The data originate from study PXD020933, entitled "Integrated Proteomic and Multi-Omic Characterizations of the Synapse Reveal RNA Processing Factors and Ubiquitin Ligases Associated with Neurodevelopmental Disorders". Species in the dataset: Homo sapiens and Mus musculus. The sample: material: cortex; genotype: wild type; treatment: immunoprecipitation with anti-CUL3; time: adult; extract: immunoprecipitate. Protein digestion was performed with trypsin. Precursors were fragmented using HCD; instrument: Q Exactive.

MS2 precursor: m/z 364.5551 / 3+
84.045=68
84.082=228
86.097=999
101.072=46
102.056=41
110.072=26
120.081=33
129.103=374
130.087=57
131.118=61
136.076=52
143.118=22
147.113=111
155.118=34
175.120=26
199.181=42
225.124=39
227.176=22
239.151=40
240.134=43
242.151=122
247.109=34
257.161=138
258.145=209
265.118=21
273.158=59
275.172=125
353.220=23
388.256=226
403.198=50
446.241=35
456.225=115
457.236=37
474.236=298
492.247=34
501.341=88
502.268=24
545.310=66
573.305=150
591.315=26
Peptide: EYKAVIIQK, almost certain
Modifications: none | Chemical formula: C51H86N12O14 | Matched intensity: 83% | Source protein: Unconventional myosin-Va (Myo5a, Q99104) | Protein positions: 863-871 | Taxon: Mus musculus | Observed mass: 1090.643 Da
Explained peaks: y1 = 147.113; y2 = 275.172; y3 = 388.256; y4 = 501.341; b4 = 492.247; b5 = 591.315; y1-H2O = 129.103; y1-NH3 = 130.087; y2-H2O = 257.161; y2-NH3 = 258.145; b3-H2O = 403.198; b4-H2O = 474.236; b5-H2O = 573.305; a1 = 102.056; a2 = 265.118; int. II-CO = 199.181; int. II = 227.176; int. IQ = 242.151; Imm-E-H2O = 84.045; Imm-K-NH3 = 84.082; Imm-L/I = 86.097; Imm-Q = 101.072; Imm-Y = 136.076